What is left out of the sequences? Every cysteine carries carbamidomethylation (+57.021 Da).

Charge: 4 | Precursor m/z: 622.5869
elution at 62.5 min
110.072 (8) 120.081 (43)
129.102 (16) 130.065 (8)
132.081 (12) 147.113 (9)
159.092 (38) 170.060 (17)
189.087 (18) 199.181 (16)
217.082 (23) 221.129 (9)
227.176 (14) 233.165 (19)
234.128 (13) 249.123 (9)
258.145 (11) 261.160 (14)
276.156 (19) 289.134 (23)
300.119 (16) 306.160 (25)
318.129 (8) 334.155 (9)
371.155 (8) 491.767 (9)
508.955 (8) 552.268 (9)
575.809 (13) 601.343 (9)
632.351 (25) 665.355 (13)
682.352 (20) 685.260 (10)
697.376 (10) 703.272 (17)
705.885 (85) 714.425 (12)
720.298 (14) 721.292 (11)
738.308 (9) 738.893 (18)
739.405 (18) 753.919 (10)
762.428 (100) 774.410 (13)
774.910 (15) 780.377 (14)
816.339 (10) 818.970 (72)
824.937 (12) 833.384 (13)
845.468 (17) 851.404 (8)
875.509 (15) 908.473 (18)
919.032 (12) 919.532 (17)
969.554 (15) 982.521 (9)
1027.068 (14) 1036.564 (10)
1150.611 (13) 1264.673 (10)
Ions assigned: 147.11 = y1, 276.16 = y2, 552.27 = y4, 665.36 = y5, 780.38 = y6, 908.47 = y7, 1036.56 = y8, 1150.61 = y9, 575.81 = y9++, 632.35 = y10++, 705.89 = y11++, 762.43 = y12++, 818.97 = y13++, 875.51 = y14++, 919.03 = y15++, 969.55 = y16++, 1027.07 = y17++, 334.16 = b2, 738.31 = b6, 129.10 = y1-H2O, 258.15 = y2-H2O, 697.38 = y11-NH3++, 753.92 = y12-NH3++, 720.30 = b6-H2O, 833.38 = b7-H2O, 845.47 = b14-H2O++, 306.16 = a2, 189.09 = int(TS), 199.18 = int(II-CO), 217.08 = int(TD), 221.13 = int(FT-CO), 227.18 = int(II), 233.17 = int(LF-CO), 249.12 = int(FT), 261.16 = int(LF), 300.12 = int(TDT-H2O), 318.13 = int(TDT), 120.08 = Imm-F, 159.09 = Imm-W, 919.53 = y15++ 13C
Assignment: WFTDTSIILFLNKKDLFEEK
Estimated confidence: 99%
Runners-up: none in contention
Monoisotopic mass: 2486.3097 Da
Mass error: +3.5 ppm
Share of listed intensity explained: 74%
Backbone bonds with an ion: 17 of 19

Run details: Taxon: Homo sapiens. The protease here was trypsin. Fragmentation method: HCD.